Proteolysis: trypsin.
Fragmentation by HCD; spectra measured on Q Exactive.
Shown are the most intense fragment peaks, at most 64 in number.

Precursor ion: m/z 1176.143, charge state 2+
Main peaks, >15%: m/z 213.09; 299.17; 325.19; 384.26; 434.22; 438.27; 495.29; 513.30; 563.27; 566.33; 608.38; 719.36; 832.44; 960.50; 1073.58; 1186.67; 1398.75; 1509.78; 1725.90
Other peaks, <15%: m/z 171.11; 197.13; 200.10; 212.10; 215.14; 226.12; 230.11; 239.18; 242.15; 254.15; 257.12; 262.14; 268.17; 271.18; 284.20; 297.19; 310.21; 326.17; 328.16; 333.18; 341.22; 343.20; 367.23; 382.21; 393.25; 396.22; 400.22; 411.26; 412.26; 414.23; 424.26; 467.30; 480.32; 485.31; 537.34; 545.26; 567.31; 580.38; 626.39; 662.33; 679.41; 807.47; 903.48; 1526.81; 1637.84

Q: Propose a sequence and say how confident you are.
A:
1. GILGATIAQQPDLIGALGVETADK: 0.99

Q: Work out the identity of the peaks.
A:
1398.75 → y14
960.50 → y10
719.36 → y7
495.29 → b6-H2O
608.38 → b7-H2O
434.22 → y4
1509.78 → y15-NH3
832.44 → y8
1725.90 → y17
563.27 → y5
213.09 → int(PD)
513.30 → b6
299.17 → int(GALG)
1186.67 → y12
384.26 → a5
1073.58 → y11
412.26 → b5
284.20 → b3
343.20 → int(LGAT)
679.41 → b8-H2O
242.15 → int(LGA)
1637.84 → y16-NH3
171.11 → b2
197.13 → int(TI-H2O)
326.17 → int(PDL)
262.14 → y2
903.48 → y9
485.31 → a6
230.11 → int(GAT)
333.18 → y3
212.10 → int(GAT-H2O)
200.10 → int(AQ)
567.31 → int(PDLIGA)
545.26 → y5-H2O
414.23 → int(TIAQ)
341.22 → b4
215.14 → int(TI)
257.12 → int(QQ)
662.33 → y6
328.16 → int(AQQ)
226.12 → int(QP)
626.39 → b7
807.47 → b9-H2O
1526.81 → y15

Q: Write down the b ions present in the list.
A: b2, b3, b4, b5, b6 and b7.

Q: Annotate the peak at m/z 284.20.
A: The signal at m/z 284.20 corresponds to b3, namely the first 3 residues (GIL), charge 1+.

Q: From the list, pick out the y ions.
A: y2, y3, y4, y5, y6, y7, y8, y9, y10, y11, y12, y14, y15 and y17.